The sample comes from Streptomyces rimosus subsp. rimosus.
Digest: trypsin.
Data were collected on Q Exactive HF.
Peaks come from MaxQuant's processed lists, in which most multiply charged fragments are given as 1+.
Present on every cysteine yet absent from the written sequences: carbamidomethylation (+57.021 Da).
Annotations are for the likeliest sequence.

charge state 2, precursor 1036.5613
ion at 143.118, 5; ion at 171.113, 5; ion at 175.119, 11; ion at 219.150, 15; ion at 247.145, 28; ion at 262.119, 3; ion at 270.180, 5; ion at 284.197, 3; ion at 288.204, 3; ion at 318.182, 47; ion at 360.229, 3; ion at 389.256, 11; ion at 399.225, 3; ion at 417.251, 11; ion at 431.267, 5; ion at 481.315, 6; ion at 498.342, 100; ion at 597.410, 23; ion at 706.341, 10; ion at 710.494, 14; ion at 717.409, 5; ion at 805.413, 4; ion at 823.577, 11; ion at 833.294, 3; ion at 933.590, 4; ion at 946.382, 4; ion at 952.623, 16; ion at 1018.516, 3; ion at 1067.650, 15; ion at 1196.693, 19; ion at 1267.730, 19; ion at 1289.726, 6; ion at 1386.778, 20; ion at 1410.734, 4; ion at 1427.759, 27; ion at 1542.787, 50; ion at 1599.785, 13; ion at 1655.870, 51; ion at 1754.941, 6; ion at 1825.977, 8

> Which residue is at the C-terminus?
Arginine [R].

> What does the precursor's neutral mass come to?
Applying (m/z − 1.00728) × 2 yields 2071.108 Da.

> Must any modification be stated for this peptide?
No reportable modification.

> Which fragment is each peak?
143.118 = int. VA-28, 171.113 = int. VA, 175.119 = y1, 219.150 = a2, 247.145 = b2, 270.180 = int. VAV, 284.197 = int. AVL, 288.204 = y2, 318.182 = b3, 389.256 = a4, 399.225 = int. AVLD, 417.251 = b4, 481.315 = y4-17, 498.342 = y4, 597.410 = y5, 710.494 = y6, 823.577 = y7, 952.623 = y8, 1067.650 = y9, 1196.693 = y10, 1267.730 = y11, 1410.734 = y12-17, 1427.759 = y12, 1542.787 = y13, 1655.870 = y14, 1754.941 = y15, 1825.977 = y16

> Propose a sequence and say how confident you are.
FVAVLDCAEDELLVPLLR
Estimated confidence: very high, 99%